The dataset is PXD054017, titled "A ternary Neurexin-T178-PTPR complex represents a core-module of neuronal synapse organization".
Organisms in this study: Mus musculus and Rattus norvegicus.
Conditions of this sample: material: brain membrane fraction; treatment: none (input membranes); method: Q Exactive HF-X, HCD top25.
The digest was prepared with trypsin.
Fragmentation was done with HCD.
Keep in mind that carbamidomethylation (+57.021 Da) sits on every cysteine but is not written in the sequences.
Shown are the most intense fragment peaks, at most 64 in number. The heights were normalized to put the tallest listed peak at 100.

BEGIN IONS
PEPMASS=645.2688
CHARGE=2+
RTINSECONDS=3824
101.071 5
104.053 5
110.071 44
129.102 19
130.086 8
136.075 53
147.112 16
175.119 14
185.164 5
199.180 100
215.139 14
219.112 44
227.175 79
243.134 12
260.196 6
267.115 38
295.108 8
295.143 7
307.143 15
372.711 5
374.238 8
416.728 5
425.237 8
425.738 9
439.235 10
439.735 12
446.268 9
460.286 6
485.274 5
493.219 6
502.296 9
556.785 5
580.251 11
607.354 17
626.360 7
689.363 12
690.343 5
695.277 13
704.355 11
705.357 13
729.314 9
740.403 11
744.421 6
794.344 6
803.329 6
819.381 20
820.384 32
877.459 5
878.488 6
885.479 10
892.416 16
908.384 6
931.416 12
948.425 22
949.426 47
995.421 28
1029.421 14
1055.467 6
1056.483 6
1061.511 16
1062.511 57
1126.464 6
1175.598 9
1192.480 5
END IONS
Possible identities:
1) YMSNVDSWCK (99%)
Chemical formula: C55H80N14O18S2
Precursor error: +1.1 ppm
Cleavages seen: 9 of 9
Order not fixed by the main ion series: none
Peak labels: immonium Y 136.075; a2 267.115; y8 995.421; y1-H2O 129.102; y1 147.112; y2 307.143; y5 695.277; y4 580.251; b2 295.108; y1-NH3 130.086; y6 794.344; y9 1126.464; y7 908.384; y3 493.219; immonium M 104.053
Apparently also in the isolation window: ILIEDSDQNLK (2+), giving b2 227.175; y2 260.196; y3 374.238; y4 502.296; y6 704.355; y7 819.381; y8 948.425; y9 1061.511